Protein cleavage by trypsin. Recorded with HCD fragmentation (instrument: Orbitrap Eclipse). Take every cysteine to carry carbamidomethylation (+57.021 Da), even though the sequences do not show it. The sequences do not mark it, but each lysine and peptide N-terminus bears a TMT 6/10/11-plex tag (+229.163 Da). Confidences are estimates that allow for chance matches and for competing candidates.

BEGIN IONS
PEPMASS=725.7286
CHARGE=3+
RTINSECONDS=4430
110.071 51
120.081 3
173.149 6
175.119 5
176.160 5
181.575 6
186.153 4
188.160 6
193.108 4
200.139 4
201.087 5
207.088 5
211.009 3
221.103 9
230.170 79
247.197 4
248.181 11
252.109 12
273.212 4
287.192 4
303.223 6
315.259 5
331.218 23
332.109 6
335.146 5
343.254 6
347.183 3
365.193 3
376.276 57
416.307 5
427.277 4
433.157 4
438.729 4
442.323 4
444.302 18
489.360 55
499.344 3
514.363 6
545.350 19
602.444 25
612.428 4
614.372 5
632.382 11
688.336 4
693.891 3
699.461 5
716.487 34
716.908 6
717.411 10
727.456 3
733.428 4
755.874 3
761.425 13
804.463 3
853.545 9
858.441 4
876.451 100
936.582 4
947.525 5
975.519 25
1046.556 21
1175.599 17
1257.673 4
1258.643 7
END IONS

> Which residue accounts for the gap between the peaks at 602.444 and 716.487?
Gap of 114.043 observed, consistent with residue mass 114.043 for asparagine (N).

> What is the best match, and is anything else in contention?
TITSEDVAEM[Oxidation]HNILK
Confidence in the match: 99%

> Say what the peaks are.
110.07 is imm. H, 201.09 is int AE, 230.17 is whole tag, 252.11 is int HN, 303.22 is a1, 331.22 is b1, 332.11 is int SED, 365.19 is int HNI, 376.28 is y1, 416.31 is a2, 427.28 is y5^2, 433.16 is int TSED, 444.30 is b2, 489.36 is y2, 545.35 is b3, 602.44 is y3, 614.37 is b4-H2O, 632.38 is b4, 699.46 is y4-NH3, 716.49 is y4, 733.43 is a5, 761.43 is b5, 853.55 is y5, 858.44 is b6-H2O, 876.45 is b6, 936.58 is y6-CH4SO, 947.53 is a7, 975.52 is b7, 1046.56 is b8, 1175.60 is b9, 1258.64 is b10-CH4SO

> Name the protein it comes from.
Phosphatidylinositol 5-phosphate 4-kinase type-2 alpha (Pip4k2a, O70172), residues 146 to 160.

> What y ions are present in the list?
y1, y2, y3, y4 and y5.

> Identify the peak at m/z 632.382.
The m/z 632.382 peak is b4, meaning the first 4 residues (TITS), charge 1+.

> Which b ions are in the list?
b1, b2, b3, b4, b5, b6, b7, b8 and b9.